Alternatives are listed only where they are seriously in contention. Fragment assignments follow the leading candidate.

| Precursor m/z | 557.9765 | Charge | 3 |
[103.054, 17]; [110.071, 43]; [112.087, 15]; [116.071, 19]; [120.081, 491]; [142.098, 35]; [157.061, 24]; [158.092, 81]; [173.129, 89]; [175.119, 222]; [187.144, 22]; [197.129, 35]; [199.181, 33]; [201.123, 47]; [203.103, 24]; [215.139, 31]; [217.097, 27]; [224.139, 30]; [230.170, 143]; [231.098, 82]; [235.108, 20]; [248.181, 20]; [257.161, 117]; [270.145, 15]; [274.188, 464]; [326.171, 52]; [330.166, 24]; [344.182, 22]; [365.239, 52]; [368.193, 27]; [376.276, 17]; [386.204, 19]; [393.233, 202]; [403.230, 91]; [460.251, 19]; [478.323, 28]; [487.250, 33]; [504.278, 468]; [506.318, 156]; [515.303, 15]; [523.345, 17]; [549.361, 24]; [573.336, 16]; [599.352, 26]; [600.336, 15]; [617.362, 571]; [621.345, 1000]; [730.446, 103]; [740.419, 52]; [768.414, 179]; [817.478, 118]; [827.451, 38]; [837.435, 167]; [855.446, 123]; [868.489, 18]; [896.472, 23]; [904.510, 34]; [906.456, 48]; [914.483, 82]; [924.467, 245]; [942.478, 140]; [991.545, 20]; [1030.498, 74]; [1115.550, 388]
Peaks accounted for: 621.35 -> b3, 617.36 -> y5, 120.08 -> imm F, 504.28 -> y4, 274.19 -> y2, 924.47 -> b6-H2O, 175.12 -> y1, 393.23 -> b1, 768.41 -> b4, 837.44 -> b5-H2O, 506.32 -> b2, 230.17 -> whole tag, 942.48 -> b6, 855.45 -> b5, 817.48 -> y7, 257.16 -> y2-NH3, 730.45 -> y6, 403.23 -> y3, 173.13 -> int(SI-CO), 231.10 -> int(TE), 914.48 -> a6, 158.09 -> y1-NH3, 740.42 -> a4, 365.24 -> a1, 326.17 -> int(ITE-H2O), 201.12 -> int(SI), 827.45 -> a5, 197.13 -> int(IT-H2O), 904.51 -> y8, 487.25 -> y4-NH3, 215.14 -> int(IT), 478.32 -> a2, 217.10 -> int(FS-H2O), 599.35 -> y5-H2O, 203.10 -> int(TE-CO), 330.17 -> int(TEV), 187.14 -> int(IT-CO), 344.18 -> int(ITE), 235.11 -> int(FS), 386.20 -> y3-NH3, 112.09 -> imm R-NH3, 600.34 -> y5-NH3
Likeliest peptide: [TMT6plex]-YLDFSSIITEVR - confident, 99%
Mods: a TMT 6/10/11-plex tag on the N-terminus | Chemical formula: C74[13C]4H123N16[15N]O23 | Precursor mass error: -0.3 ppm | Bond coverage: 11 of 11 | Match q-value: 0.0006 | Precursor neutral mass: 1670.908 Da

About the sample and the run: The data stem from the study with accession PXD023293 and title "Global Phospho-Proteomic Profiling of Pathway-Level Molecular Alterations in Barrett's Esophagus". Organism: Homo sapiens. Sample details: material: esophageal biopsy; multiplexed: Barrett's esophagus, paired adjacent normal and non-Barrett's control biopsies. The digest was prepared with trypsin. The mass spectrometer was Q Exactive HF-X. Note that fragments of known charge are reported as if singly charged.